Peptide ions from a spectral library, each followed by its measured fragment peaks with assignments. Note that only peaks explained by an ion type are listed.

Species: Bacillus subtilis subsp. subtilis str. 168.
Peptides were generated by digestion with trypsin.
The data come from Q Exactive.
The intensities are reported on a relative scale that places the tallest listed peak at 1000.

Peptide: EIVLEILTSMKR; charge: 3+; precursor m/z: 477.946
  102.055=113 (a1)
  175.119=151 (y1)
  185.165=430 (IV-CO internal)
  199.180=79 (IL-CO internal)
  213.159=250 (IV internal)
  215.139=1000 (a2)
  225.123=68 (b2-H2O)
  227.177=32 (IL internal)
  243.134=544 (b2)
  324.192=75 (b3-H2O)
  342.202=112 (b3)
  356.218=99 (LEI internal)
  368.211=37 (y6++)
  424.760=24 (y7++)
  434.254=45 (y3)
  480.273=37 (y8-H2O++)
  521.286=200 (y4)
  545.817=53 (y9++)
  622.336=491 (y5)
  735.418=452 (y6)
  848.502=241 (y7)
  977.541=275 (y8)
Conf.: 99%

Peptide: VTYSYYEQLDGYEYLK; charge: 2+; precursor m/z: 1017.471
  129.102=75 (y1-H2O)
  130.087=44 (y1-NH3)
  136.076=1000 (imm. Y)
  147.113=114 (y1)
  173.129=142 (a2)
  183.113=72 (b2-H2O)
  201.124=204 (b2)
  223.108=90 (YS-CO internal)
  233.092=30 (YS-H2O internal)
  237.124=73 (TY-CO internal)
  240.097=26 (EQ-H2O internal)
  251.104=151 (YS internal)
  258.109=23 (EQ internal)
  260.197=75 (y2)
  265.117=80 (TY internal)
  293.113=79 (YE internal)
  299.139=52 (YY-CO internal)
  327.135=50 (YY internal)
  334.140=92 (TYS-H2O internal)
  336.121=24 (DGY internal)
  346.176=155 (b3-H2O)
  350.134=27 (GYE internal)
  352.151=34 (TYS internal)
  396.154=78 (YSY-H2O internal)
  406.198=20 (EYL internal)
  414.164=54 (YSY internal)
  421.171=40 (YEQ internal)
  423.264=95 (y3)
  433.207=130 (b4-H2O)
  451.221=56 (b4)
  456.174=22 (YYE internal)
  552.304=81 (y4)
  596.276=25 (b5-H2O)
  614.276=22 (b5)
  715.368=26 (y5)
  772.388=211 (y6)
  887.413=177 (y7)
  1000.495=112 (y8)
  1111.524=67 (y9-NH3)
  1128.551=104 (y9)
  1239.590=31 (y10-H2O)
  1257.599=231 (y10)
  1420.667=174 (y11)
  1583.729=69 (y12)
Conf.: 99%